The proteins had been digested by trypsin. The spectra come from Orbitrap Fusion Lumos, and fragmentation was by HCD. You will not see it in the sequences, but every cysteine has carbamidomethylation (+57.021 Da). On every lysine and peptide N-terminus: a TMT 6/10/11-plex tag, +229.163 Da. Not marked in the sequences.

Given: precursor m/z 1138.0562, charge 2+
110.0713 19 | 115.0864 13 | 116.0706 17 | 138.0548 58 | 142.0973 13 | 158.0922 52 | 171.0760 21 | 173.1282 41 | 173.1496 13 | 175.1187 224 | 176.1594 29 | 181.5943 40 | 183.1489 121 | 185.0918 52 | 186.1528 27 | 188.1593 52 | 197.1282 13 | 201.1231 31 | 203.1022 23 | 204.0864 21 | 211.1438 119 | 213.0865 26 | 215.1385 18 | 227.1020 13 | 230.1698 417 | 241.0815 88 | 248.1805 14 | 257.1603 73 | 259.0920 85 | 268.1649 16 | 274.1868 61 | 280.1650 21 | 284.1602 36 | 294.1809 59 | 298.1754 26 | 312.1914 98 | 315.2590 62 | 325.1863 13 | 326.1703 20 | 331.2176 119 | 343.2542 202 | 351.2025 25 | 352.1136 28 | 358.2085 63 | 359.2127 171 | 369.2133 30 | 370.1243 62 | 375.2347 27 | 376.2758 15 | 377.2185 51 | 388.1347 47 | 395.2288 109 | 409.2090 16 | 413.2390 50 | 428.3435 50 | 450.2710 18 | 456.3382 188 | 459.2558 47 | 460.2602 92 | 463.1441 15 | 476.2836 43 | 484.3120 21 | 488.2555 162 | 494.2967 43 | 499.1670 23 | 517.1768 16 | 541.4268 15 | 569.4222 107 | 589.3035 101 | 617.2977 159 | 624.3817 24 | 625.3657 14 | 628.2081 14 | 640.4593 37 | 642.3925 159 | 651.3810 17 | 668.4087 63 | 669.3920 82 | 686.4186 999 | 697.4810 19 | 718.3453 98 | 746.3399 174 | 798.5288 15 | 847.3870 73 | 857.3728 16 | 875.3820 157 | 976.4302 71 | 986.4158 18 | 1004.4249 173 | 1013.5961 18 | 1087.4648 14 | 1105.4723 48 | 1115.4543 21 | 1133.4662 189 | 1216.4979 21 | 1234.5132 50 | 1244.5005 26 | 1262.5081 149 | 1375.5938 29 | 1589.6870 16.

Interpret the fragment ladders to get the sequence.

The precursor's neutral mass is 2274.098 Da, given m/z 1138.0562 and charge 2+.

Take water plus a proton (19.018) as the start and read the y series from the C-terminus:
y1 175.1187: +156.1009 = R
y2 274.1868: +99.0681 = V
y3 375.2347: +101.0479 = T
y4 476.2836: +101.0489 = T
y6 686.4186: +210.1350 = a gap consistent with L/I + P
y(n) 1013.5961: +327.1775 = a stretch of undetermined residues
From the final y ion to the whole peptide (MH+): 1261.51 = a stretch of undetermined residues

b ions: N-terminus first, starting mass one proton (1.007):
b1 359.2127: +358.2054 = E with the terminal +229.16
b2 488.2555: +129.0428 = E
b3 617.2977: +129.0422 = E
b4 746.3399: +129.0422 = E
b5 875.3820: +129.0421 = E
b6 1004.4249: +129.0429 = E
b7 1133.4662: +129.0413 = E
b8 1262.5081: +129.0419 = E
b9 1375.5938: +113.0857 = L/I
b11 1589.6870: +214.0932 = a gap consistent with D + V

Result: EEEEEEEEL[214.0932 Da][210.1350 Da]TTVR, incomplete where a mass is shown. Read L as L or I.

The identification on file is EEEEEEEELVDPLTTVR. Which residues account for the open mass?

Gap 214.0932 -> VD (214.095)
Gap 210.1350 -> PL (210.137)
Whole peptide: calculated 2274.095 Da, measured 2274.098.

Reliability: 99%
Assigned peaks: 158.0922 (y1-17), 173.1282 (int(TV-28)), 175.1187 (y1), 183.1489 (int(PL-28)), 185.0918 (int(DP-28)), 197.1282 (int(LT-18)), 201.1231 (int(TV)), 203.1022 (int(TT)), 211.1438 (int(PL)), 213.0865 (int(DP)), 215.1385 (int(LT)), 230.1698 (intact tag), 241.0815 (int(EE-18)), 257.1603 (y2-17), 259.0920 (int(EE)), 274.1868 (y2), 294.1809 (int(PLT-18)), 312.1914 (int(PLT)), 326.1703 (int(DPL)), 331.2176 (a1), 358.2085 (y3-17), 359.2127 (b1), 370.1243 (int(EEE-18)), 375.2347 (y3), 388.1347 (int(EEE)), 413.2390 (int(PLTT)), 459.2558 (y4-17), 460.2602 (a2), 476.2836 (y4), 488.2555 (b2), 517.1768 (int(EEEE)), 589.3035 (a3), 617.2977 (b3), 668.4087 (y6-18), 669.3920 (y6-17), 686.4186 (y6), 718.3453 (a4), 746.3399 (b4), 847.3870 (a5), 857.3728 (b5-18), 875.3820 (b5), 976.4302 (a6), 986.4158 (b6-18), 1004.4249 (b6), 1013.5961 (y9), 1105.4723 (a7), 1115.4543 (b7-18), 1133.4662 (b7), 1234.5132 (a8), 1244.5005 (b8-18), 1262.5081 (b8), 1375.5938 (b9), 1589.6870 (b11)